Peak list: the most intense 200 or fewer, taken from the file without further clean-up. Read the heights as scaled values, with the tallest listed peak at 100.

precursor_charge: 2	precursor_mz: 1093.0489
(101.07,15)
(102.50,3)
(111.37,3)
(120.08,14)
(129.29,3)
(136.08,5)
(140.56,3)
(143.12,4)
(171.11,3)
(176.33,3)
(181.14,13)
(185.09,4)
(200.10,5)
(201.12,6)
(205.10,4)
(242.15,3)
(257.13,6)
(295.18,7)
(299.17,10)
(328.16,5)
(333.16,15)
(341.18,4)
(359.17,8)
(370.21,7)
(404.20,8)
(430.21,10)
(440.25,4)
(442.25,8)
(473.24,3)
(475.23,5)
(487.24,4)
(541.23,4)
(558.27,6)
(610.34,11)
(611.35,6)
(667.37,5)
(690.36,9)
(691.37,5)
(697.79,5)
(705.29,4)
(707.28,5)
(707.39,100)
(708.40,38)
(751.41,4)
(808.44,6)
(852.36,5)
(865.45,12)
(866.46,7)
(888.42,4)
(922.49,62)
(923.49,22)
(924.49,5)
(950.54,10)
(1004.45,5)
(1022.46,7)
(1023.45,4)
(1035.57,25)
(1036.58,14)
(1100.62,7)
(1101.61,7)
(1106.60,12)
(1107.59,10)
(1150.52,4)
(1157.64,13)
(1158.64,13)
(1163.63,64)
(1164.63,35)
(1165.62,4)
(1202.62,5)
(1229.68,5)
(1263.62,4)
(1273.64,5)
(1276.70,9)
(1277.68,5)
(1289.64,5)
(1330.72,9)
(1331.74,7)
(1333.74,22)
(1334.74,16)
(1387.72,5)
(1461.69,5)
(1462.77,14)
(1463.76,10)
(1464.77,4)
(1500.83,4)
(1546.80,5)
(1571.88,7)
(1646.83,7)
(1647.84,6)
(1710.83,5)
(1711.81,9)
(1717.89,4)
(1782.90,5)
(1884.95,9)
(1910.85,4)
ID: FGQAATM[Oxidation]EGIGAIGGTPPAFNR[Label:13C(6)]
Reliability: 0.99
PTMs: oxidation on M7 and a heavy SILAC label on R22; Chemical formula: C89[13C]6H147N27O30S; Matched intensity: 68%; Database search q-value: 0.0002; Taxon: Homo sapiens; Measured neutral mass: 2184.083 Da
Fragment matches: Imm-Q 101.07 | Imm-F 120.08 | int. GI-CO 143.12 | int. GI 171.11 | y1 181.14 | int. QA 200.10 | b2 205.10 | int. GQA 257.13 | y2 295.18 | int. GIGA 299.17 | int. GQAA 328.16 | b3 333.16 | b4 404.20 | int. PAFN 430.21 | y3 442.25 | b5 475.23 | b6-H2O 558.27 | y5 610.34 | y14++ 667.37 | y6-NH3 690.36 | y6-NH3 isotope 691.37 | b7-H2O 705.29 | y6 707.39 | y6 isotope 708.40 | y7 808.44 | b8 852.36 | y9 922.49 | y9 isotope 923.49 | y9 2nd isotope 924.49 | b10-H2O 1004.45 | b10 1022.46 | y10 1035.57 | y10 isotope 1036.58 | y11 1106.60 | b12 1150.52 | y12 1163.63 | y12 isotope 1164.63 | b13 1263.62 | y13 1276.70 | y14 1333.74 | y14 isotope 1334.74 | b16-NH3 1461.69 | y15 1462.77

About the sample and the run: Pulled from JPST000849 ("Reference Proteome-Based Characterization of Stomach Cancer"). The sample comes from Homo sapiens. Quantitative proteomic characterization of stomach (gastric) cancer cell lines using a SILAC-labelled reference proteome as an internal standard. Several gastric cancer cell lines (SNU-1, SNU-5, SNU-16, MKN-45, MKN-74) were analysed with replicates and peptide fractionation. Peptides were produced with trypsin as the protease. Instrument = Q Exactive; fragmentation = HCD.